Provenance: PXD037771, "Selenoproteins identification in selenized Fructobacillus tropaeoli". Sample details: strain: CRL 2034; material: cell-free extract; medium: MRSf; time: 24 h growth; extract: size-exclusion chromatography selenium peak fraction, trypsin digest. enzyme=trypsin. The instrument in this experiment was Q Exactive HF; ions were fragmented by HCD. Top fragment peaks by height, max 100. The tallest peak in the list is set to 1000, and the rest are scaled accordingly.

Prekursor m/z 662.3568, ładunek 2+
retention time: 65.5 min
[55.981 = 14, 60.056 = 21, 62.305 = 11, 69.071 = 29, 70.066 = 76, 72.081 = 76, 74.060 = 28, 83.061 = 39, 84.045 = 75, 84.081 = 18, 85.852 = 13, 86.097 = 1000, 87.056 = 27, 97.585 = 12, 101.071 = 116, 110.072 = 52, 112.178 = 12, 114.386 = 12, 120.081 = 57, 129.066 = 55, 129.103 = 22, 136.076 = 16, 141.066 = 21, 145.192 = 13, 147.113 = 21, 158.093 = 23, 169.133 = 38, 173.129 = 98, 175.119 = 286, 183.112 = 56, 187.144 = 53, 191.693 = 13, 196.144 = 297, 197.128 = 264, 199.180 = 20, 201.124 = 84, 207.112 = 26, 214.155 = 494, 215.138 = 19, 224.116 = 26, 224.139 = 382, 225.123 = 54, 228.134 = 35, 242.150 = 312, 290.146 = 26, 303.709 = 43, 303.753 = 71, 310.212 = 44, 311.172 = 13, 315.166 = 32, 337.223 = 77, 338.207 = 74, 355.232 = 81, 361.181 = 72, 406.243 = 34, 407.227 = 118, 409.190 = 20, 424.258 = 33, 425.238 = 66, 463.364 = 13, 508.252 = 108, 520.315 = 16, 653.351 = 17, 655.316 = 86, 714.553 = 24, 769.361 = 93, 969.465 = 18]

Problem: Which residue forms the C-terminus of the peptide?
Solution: Arginine, R.

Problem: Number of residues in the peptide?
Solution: Number of residues: 11.

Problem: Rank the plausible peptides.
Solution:
- QLISLNFFADR: 0.99

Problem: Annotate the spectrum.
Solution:
* 86.097 = imm(L/I)
* 214.155 = a2
* 224.139 = b2-H2O
* 242.150 = b2
* 175.119 = y1
* 101.071 = a1
* 508.252 = y4
* 173.129 = int(IS-CO)
* 769.361 = y6
* 655.316 = y5
* 201.124 = int(IS)
* 355.232 = b3
* 337.223 = b3-H2O
* 84.045 = imm(Q-NH3)
* 338.207 = b3-NH3
* 361.181 = y3
* 425.238 = b4-NH3
* 120.081 = imm(F)
* 183.112 = int(IS-H2O)
* 225.123 = b2-NH3
* 228.134 = int(LN)
* 424.258 = b4-H2O
* 315.166 = int(SLN)
* 87.056 = imm(N)
* 290.146 = y2
* 158.093 = y1-NH3
* 969.465 = y8
* 653.351 = precursor-H2O++

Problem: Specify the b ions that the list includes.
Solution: b2 and b3.